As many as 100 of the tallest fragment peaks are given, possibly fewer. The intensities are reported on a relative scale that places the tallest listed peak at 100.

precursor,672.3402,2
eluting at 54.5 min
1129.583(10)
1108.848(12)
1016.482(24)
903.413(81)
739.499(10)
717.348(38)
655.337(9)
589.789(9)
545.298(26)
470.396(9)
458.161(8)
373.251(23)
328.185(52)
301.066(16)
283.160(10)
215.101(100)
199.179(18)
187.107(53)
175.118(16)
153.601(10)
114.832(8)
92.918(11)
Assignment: DVLIGEGN[Deamidated]GDVVR (confidence 98%)
Elemental formula: C56H94N16O22
Monoisotopic mass: 1342.6729 Da
Precursor error: -5.2 ppm
Intensity explained: 77%
Protein's organism: Nitrospira moscoviensis
Precursor neutral mass: 1342.666 Da
Residues the ladder does not order: D1-V2, G5-E6, G7-N8, G9-D10
Ions assigned: 175.118 y1; 187.107 a2; 215.101 b2; 328.185 b3; 373.251 y3; 545.298 y5; 717.348 y7; 903.413 y9; 1016.482 y10; 1129.583 y11

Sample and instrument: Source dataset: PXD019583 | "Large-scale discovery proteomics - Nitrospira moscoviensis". This one is from Nitrospira moscoviensis. Sample details: run type: fraction series; strain: M-1; genome: NZ_CP011801.1; material: cells; medium: NOB mineral salts medium with nitrite; setting: membrane bioreactor, steady state; extract: soluble protein fraction, high pH reversed-phase fractionated; fraction: high pH fraction 1. Cleavage enzyme: trypsin. Acquisition was done on Q Exactive.